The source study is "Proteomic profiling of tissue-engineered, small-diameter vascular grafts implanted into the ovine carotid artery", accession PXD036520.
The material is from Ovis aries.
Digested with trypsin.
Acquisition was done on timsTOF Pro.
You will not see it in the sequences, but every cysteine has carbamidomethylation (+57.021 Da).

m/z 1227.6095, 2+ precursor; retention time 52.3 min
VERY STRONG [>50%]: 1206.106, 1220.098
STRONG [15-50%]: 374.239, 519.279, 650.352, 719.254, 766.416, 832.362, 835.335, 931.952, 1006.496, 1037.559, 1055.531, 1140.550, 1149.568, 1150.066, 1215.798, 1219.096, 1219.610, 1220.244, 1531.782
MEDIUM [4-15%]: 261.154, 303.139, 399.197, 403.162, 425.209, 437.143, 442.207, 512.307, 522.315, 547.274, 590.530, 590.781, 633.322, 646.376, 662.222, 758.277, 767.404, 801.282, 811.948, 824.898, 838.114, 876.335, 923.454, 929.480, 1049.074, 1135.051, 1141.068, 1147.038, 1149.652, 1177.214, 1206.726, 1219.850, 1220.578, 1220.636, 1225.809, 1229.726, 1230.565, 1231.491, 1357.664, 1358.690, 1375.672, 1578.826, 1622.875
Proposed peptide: (carb)-IGNNFMDGLKDGIILCEFINK
Certainty: about even
Other possibilities: none
Observed mass: 2453.204 Da
Identified fragments:
261.154 y2
374.239 y3
403.162 internal LCE
442.207 b4
633.322 y5-17
650.352 y5
835.335 b7
923.454 y7
1055.531 y18-17(2+)
1140.550 y20-18(2+)
1141.068 y20-17(2+)
1149.568 y20(2+)
1149.652 y9
1150.066 y20(2+)+i
1219.096 prec-17(2+)
1230.565 b11-18
1531.782 b14